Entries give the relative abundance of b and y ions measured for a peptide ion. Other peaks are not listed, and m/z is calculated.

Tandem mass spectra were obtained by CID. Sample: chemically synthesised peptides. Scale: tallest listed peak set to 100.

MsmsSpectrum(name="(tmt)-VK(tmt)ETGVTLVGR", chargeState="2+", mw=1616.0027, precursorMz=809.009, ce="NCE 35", peak_list=[(1442.8983,34,"b10"),(1385.8768,19,"b9"),(1288.7786,31,"y10"),(1286.8083,14,"b8"),(1173.7244,14,"b7"),(1072.6766,19,"b6"),(973.6083,9,"b5"),(931.5208,23,"y9"),(916.5868,12,"b4"),(815.5391,35,"b3"),(802.4781,50,"y8"),(721.9528,43,"b10²⁺"),(701.4304,26,"y7"),(693.4421,78,"b9²⁺"),(686.4965,34,"b2"),(644.4090,54,"y6"),(643.9078,100,"b8²⁺"),(587.3658,68,"b7²⁺"),(545.3406,17,"y5"),(536.8420,18,"b6²⁺"),(487.3078,1,"b5²⁺"),(444.2929,7,"y4"),(401.7427,1,"y8²⁺"),(331.2088,11,"y3"),(329.2386,12,"b1")])

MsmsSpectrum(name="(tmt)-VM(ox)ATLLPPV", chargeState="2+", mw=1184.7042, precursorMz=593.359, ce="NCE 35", peak_list=[(874.5269,100,"b6"),(761.4429,3,"b5"),(425.2758,2,"y4"),(312.1918,73,"y3"),(215.1390,10,"y2")])

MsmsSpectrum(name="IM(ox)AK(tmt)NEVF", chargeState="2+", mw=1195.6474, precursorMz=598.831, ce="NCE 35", peak_list=[(1031.5757,2,"b7"),(936.5352,14,"y6"),(932.5073,5,"b6"),(865.4981,3,"y5"),(803.4647,3,"b5"),(689.4218,7,"b4"),(542.2889,6,"y7²⁺"),(516.2915,100,"b7²⁺"),(508.2402,44,"y4"),(468.7712,2,"y6²⁺"),(466.7573,20,"b6²⁺"),(433.2527,4,"y5²⁺"),(402.2360,5,"b5²⁺"),(394.1973,2,"y3"),(345.2145,3,"b4²⁺"),(332.1638,2,"b3"),(265.1547,3,"y2"),(261.1267,3,"b2")])

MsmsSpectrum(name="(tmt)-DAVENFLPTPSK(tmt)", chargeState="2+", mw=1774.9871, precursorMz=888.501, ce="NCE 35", peak_list=[(1431.8044,4,"y11"),(1360.7673,3,"y10"),(1261.6990,8,"y9"),(1216.6411,12,"b9"),(1132.6564,12,"y8"),(1115.5934,2,"b8"),(1018.6135,73,"y7"),(905.4566,39,"b6"),(871.5450,17,"y6"),(758.4610,100,"y5"),(661.4082,4,"y4"),(644.3453,14,"b4"),(560.3605,36,"y3"),(515.3027,9,"b3"),(463.3078,1,"y2"),(416.2343,7,"b2"),(376.2757,6,"y1"),(345.1971,5,"b1")])

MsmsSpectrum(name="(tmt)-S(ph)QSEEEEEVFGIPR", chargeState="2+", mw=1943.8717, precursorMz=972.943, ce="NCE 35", peak_list=[(1770.7672,9,"b13"),(1673.7145,22,"b12"),(1560.6304,5,"b11"),(1548.7177,10,"y13"),(1503.6090,9,"b10"),(1420.6591,14,"y12"),(1356.5405,14,"b9"),(1333.6271,9,"y11"),(1257.4722,17,"b8"),(1204.5845,25,"y10"),(1128.4296,15,"b7"),(1075.5419,29,"y9"),(999.3870,16,"b6"),(946.4993,98,"y8"),(870.3444,100,"b5"),(817.4567,59,"y7"),(774.8625,17,"y13²⁺"),(741.3018,22,"b4"),(710.8332,15,"y12²⁺"),(688.4141,36,"y6"),(667.3171,12,"y11²⁺"),(612.2592,14,"b3"),(602.7958,66,"y10²⁺"),(589.3456,25,"y5"),(538.2745,6,"y9²⁺"),(525.2272,9,"b2"),(473.7533,41,"y8²⁺"),(442.2773,74,"y4"),(409.2320,2,"y7²⁺"),(397.1686,6,"b1"),(385.2558,9,"y3"),(272.1717,3,"y2")])

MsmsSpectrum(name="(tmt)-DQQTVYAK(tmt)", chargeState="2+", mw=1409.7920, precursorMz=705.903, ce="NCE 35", peak_list=[(1066.6094,32,"y7"),(1035.5309,34,"b7"),(964.4937,40,"b6"),(938.5508,25,"y6"),(810.4922,50,"y5"),(801.4304,63,"b5"),(709.4446,3,"y4"),(610.3762,100,"y3"),(601.3143,44,"b3"),(473.2557,31,"b2"),(469.7791,2,"y6²⁺"),(447.3128,51,"y2"),(405.7498,3,"y5²⁺"),(376.2757,51,"y1"),(345.1971,54,"b1")])

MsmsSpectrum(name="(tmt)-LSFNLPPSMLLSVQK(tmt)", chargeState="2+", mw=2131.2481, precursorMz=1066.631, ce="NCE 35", peak_list=[(1790.0083,5,"y14"),(1756.9869,3,"b14"),(1702.9763,3,"y13"),(1628.9283,2,"b13"),(1555.9080,6,"y12"),(1529.8599,2,"b12"),(1442.8279,9,"b11"),(1441.8650,7,"y11"),(1329.7438,52,"b10"),(1328.7809,100,"y10"),(1231.7281,11,"y9"),(1216.6598,3,"b9"),(1134.6754,5,"y8"),(1085.6193,1,"b8"),(1047.6433,3,"y7"),(998.5872,1,"b7"),(916.6029,7,"y6"),(901.5345,6,"b6"),(895.5078,1,"y14²⁺"),(804.4817,57,"b5"),(803.5188,8,"y5"),(691.3976,52,"b4"),(690.4348,12,"y4"),(664.8941,4,"y10²⁺"),(603.4027,4,"y3"),(577.3547,6,"b3"),(504.3343,6,"y2"),(430.2863,4,"b2"),(376.2757,6,"y1"),(343.2543,3,"b1")])